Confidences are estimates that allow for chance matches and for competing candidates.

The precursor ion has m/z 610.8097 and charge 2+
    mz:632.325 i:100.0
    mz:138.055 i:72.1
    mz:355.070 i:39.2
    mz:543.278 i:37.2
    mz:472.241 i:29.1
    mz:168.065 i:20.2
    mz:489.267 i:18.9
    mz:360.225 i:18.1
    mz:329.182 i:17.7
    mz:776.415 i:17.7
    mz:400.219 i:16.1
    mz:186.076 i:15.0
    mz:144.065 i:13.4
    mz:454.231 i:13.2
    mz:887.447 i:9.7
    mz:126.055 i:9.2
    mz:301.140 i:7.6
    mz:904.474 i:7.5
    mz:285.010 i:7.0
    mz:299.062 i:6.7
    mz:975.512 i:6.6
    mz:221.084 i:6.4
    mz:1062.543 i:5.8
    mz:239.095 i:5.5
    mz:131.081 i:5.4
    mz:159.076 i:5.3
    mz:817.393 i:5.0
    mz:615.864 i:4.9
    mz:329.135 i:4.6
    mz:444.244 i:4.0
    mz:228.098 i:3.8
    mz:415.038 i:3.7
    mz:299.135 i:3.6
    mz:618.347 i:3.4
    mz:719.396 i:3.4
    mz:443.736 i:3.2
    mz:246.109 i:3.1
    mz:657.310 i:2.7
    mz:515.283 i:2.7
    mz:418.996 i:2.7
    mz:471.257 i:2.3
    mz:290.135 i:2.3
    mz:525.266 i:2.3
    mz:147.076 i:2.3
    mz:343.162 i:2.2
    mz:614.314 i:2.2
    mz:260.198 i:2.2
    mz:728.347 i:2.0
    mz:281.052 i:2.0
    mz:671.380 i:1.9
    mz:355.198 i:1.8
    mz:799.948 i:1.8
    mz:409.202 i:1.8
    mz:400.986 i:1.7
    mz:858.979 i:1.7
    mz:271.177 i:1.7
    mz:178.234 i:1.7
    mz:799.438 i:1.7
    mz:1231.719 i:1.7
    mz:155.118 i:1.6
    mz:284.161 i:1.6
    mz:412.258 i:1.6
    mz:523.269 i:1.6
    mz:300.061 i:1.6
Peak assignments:
260.198 → y2+ +LK
618.347 → y5+ +TQE
719.396 → y6+ +T
776.415 → y7+ +G
904.474 → y8+ +Q
975.512 → y9+ +A
1062.543 → y10+ +S
159.076 → b2+ +SA
246.109 → b3+ +S
887.447 → y8-NH3+
443.736 → y8-H2O++
228.098 → b3-H2O+
299.135 → b4-H2O+
131.081 → a2+
Likeliest peptide: SASAQGTTQELK
Reliability: good, 90%
Elemental formula: C49H85N15O21 | Intensity explained: 13% | Backbone bonds with an ion: 7 of 11 | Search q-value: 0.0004 | Observed mass: 1219.605 Da | Order taken from the database: S1-A2, T8-E10, L11-K12

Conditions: In terms of species, the sample is from Streptococcus pneumoniae. Surface proteomics of 11 genetically diverse clinical Streptococcus pneumoniae strains, selected by pan-genome analysis, to find species-specific protein and peptide biomarkers for diagnostics and treatment targets. Each strain was surface-shaved with trypsin in three biological replicates and analysed by label-free LC-MS/MS. Recorded for this sample: strain: CCUG 17113; material: intact cells (surface-shaved peptides); medium: Columbia agar with 5% horse blood; time: 18 h (stationary phase); extract: trypsin surface shaving; method: Orbitrap Fusion Lumos, DDA. Proteins were proteolysed with trypsin.